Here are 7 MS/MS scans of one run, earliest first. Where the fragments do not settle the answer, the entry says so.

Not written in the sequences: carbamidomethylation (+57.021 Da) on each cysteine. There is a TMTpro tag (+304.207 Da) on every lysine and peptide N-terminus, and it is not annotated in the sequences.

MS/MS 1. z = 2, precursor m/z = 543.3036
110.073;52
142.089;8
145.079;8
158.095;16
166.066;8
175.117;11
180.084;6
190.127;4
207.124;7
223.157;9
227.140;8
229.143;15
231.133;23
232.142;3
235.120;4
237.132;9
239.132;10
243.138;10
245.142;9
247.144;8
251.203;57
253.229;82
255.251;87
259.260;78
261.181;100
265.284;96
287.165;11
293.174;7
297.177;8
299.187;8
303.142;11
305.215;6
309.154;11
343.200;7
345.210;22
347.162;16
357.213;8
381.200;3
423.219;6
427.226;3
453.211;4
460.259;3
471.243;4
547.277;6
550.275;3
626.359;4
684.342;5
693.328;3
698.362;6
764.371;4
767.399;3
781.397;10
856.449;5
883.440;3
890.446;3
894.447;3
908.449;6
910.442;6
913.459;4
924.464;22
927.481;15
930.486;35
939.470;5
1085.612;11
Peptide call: PHSIDGR (highly likely)
Chemical formula: C40[13C]7H77N13[15N]2O14 | Monoisotopic mass: 1084.5950 Da | Error: -2.2 ppm | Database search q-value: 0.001 | Order not fixed by the main ion series: none
Assigned peaks:
175.117	y_1
232.142	y_2
347.162	y_3
460.259	y_4
547.277	y_5
684.342	y_6
626.359	b_3
158.095	y_1-NH3
110.073	immonium H
305.215	whole tag

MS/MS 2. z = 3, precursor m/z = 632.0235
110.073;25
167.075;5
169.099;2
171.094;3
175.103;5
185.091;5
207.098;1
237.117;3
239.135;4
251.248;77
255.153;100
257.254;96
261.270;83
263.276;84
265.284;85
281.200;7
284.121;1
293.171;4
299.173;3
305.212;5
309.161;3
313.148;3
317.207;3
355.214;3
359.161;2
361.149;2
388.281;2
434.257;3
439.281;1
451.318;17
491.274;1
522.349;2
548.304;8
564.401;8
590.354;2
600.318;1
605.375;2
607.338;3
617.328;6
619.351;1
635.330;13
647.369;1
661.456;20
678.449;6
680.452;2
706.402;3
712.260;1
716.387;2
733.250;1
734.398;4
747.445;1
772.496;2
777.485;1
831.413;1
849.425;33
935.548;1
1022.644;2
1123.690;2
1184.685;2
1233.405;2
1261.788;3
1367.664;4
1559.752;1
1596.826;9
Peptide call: ENSVDPASQPIK as its M+1 isotope (almost certain)
Chemical formula: C70[13C]14H139N17[15N]4O27 | Monoisotopic mass: 1892.0500 Da | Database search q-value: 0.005 | Order not fixed by the main ion series: P6-Q9
Assigned peaks:
451.318	y_1
564.401	y_2
661.456	y_3
434.257	b_1
548.304	b_2
635.330	b_3
734.398	b_4
849.425	b_5
716.387	b_4-H2O
831.413	b_5-H2O
607.338	a_3
706.402	a_4
305.212	whole tag

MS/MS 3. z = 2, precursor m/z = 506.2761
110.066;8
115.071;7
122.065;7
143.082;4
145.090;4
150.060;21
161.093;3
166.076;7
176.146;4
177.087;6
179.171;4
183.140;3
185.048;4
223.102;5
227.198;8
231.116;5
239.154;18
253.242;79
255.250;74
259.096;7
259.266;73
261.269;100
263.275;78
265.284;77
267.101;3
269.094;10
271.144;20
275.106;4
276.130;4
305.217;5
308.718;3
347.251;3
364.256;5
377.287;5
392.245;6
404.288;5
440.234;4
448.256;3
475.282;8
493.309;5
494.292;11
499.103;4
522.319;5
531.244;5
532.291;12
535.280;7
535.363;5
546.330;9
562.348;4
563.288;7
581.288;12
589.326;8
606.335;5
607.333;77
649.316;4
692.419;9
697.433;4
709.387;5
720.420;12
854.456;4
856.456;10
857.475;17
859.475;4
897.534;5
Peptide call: SGTGIAAM (about even)
Assigned peaks:
150.060	y_1
563.288	y_6
392.245	b_1
607.333	b_4
720.420	b_5
589.326	b_4-H2O
364.256	a_1
522.319	a_3

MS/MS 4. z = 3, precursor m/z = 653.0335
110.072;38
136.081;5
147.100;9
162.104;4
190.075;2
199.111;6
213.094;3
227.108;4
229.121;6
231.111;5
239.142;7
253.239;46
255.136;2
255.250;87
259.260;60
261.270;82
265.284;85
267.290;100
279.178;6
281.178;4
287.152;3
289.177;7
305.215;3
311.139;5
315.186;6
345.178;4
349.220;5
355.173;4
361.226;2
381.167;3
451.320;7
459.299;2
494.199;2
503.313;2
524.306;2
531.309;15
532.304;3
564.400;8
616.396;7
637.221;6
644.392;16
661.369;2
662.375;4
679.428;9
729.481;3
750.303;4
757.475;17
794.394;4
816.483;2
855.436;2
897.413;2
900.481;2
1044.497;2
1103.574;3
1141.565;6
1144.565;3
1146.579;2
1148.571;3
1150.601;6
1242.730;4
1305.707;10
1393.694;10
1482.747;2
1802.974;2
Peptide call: PEILPDGDHDLK (highly likely)
Chemical formula: C75[13C]14H143N17[15N]4O27 | Monoisotopic mass: 1956.0813 Da | Error: -1.4 ppm | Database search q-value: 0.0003 | Order not fixed by the main ion series: P1-E2, D6-D8
Assigned peaks:
451.320	y_1
564.400	y_2
679.428	y_3
816.483	y_4
1103.574	y_7
531.309	b_2
644.392	b_3
757.475	b_4
1393.694	b_10
503.313	a_2
616.396	a_3
729.481	a_4
110.072	immonium H
305.215	whole tag

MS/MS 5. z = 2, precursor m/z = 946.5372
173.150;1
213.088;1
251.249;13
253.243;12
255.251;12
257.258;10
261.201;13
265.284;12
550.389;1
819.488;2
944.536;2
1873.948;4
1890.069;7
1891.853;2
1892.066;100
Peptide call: SPDINIEGPDVK (highly likely)
Chemical formula: C71[13C]14H140N16[15N]4O27 | Monoisotopic mass: 1891.0548 Da | Error: +2.7 ppm | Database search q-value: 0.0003 | Order not fixed by the main ion series: S1-I6, G8-D10, V11-K12
Assigned peaks:
550.389	y_2
819.488	y_5
944.536	b_6
1892.066	prec

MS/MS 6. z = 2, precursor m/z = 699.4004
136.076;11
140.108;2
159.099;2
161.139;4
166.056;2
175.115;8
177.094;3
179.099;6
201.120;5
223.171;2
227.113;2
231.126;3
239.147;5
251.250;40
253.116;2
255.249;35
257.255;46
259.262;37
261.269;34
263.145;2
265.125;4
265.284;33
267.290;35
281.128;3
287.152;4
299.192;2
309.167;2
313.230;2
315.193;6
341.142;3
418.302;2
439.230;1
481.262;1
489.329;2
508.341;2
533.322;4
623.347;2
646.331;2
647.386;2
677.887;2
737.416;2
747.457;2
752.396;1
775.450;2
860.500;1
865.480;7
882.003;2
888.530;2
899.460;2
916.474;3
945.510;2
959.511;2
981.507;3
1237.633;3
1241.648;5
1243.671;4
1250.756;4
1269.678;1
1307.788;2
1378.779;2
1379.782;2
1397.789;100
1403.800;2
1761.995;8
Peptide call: LDIEIATYR (more likely than not); or LDLEIATYR (less likely)
I/L variants: identical fragment masses.
Assigned peaks (top candidate):
439.230	y_3
623.347	y_5
752.396	y_6
865.480	y_7
418.302	b_1
533.322	b_2
775.450	b_4
888.530	b_5
747.457	a_4
1397.789	prec
136.076	immonium Y

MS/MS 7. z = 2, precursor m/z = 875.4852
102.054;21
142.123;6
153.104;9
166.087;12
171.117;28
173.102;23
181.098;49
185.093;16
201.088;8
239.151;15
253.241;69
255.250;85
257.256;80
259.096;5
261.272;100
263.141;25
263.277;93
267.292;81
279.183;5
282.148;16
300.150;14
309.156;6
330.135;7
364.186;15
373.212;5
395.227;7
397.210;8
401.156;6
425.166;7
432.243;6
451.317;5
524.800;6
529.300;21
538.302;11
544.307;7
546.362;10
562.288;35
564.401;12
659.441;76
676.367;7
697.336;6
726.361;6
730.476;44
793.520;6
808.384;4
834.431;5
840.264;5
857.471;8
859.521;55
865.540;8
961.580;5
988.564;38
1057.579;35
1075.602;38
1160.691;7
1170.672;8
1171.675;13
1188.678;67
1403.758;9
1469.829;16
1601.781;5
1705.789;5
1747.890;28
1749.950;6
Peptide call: QLLAEESLPTTPF (almost certain)
Chemical formula: C74[13C]7H129N15[15N]2O25 | Monoisotopic mass: 1748.9521 Da | Error: +2.1 ppm | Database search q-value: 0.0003 | Order not fixed by the main ion series: Q1-L2, P9-T10
Assigned peaks:
166.087	y_1
263.141	y_2
364.186	y_3
562.288	y_5
546.362	b_2
659.441	b_3
730.476	b_4
859.521	b_5
988.564	b_6
1075.602	b_7
1188.678	b_8
1057.579	b_7-H2O
1170.672	b_8-H2O
1469.829	b_11-H2O
1160.691	a_8
1749.950	prec
397.210	internal-PTTP
102.054	immonium E

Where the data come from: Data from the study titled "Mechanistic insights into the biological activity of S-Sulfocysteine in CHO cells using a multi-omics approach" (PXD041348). Material from Cricetulus griseus was analysed. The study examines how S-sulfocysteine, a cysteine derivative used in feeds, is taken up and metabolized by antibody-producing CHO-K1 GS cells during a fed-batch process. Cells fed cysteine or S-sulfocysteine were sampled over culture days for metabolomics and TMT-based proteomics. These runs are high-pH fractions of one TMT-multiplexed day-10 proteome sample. Experimental condition: run type: fraction series; strain: CHO-K1 GS; material: cells; extract: tryptic peptides, high pH reversed-phase fraction; fraction: fraction 2. Digestion protease: trypsin. Instrument of acquisition: timsTOF Pro.